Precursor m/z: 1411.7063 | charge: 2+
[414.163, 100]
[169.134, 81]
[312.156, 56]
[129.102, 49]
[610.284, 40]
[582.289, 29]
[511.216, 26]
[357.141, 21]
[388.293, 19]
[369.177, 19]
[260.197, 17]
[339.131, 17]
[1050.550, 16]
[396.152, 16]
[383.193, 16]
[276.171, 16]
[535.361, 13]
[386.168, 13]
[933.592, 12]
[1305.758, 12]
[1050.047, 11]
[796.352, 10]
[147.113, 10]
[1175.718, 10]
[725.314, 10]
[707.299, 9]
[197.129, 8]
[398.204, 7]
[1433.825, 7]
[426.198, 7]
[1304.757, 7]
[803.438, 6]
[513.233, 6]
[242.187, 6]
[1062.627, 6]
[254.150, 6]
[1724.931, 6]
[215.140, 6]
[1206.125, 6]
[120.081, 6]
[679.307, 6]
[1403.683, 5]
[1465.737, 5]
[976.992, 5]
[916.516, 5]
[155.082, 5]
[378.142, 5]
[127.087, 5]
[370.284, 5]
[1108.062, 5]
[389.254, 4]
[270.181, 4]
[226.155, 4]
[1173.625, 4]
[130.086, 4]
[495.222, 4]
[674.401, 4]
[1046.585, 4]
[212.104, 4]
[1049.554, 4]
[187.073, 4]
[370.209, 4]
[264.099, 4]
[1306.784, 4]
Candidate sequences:
  (pyro)-QTSGGPVDASSEYQQELERELFKLK [confident, 99%]
PTMs: cyclisation to pyroglutamate on the N-terminus; Molecular formula: C123H192N32O44; Theoretical neutral mass: 2821.3770 Da; Matched intensity: 81%; Backbone bonds with an ion: 14 of 24; Taxon: Homo sapiens; Neutral mass: 2821.398 Da; Residues the ladder does not order: Q1-G4, S10-Q15, R19-L21
Peak annotations: [(120.081, "imm F"), (127.087, "internal GP-CO"), (129.102, "y1-H2O"), (130.086, "y1-NH3"), (147.113, "y1"), (155.082, "internal GP"), (169.134, "internal PV-CO"), (187.073, "internal DA"), (197.129, "internal PV"), (212.104, "internal GGP"), (242.187, "y2-H2O"), (254.150, "internal GPV"), (260.197, "y2"), (276.171, "internal FK"), (312.156, "internal PVD"), (339.131, "b4-H2O"), (357.141, "b4"), (369.177, "internal GPVD"), (370.284, "y3-H2O"), (383.193, "internal PVDA"), (386.168, "a5"), (388.293, "y3"), (389.254, "internal LFK"), (396.152, "b5-H2O"), (414.163, "b5"), (511.216, "b6"), (535.361, "y4"), (582.289, "a7"), (610.284, "b7"), (707.299, "b8-H2O"), (725.314, "b8"), (796.352, "b9"), (933.592, "y7"), (1049.554, "y17 2+"), (1062.627, "y8"), (1175.718, "y9"), (1304.757, "y10")]

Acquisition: Organism of origin: Homo sapiens. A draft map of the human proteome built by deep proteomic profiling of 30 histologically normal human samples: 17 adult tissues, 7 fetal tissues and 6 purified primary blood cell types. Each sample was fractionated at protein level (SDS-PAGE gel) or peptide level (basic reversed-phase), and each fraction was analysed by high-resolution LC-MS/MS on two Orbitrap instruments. Sample conditions: clinical group: histologically normal; time: fetal; material: ovary; extract: basic reversed-phase peptide fractionation; method: basic reversed-phase fractionation, LTQ Orbitrap Velos; fraction: 11. The enzyme used for digestion was trypsin. The fragments were produced by HCD.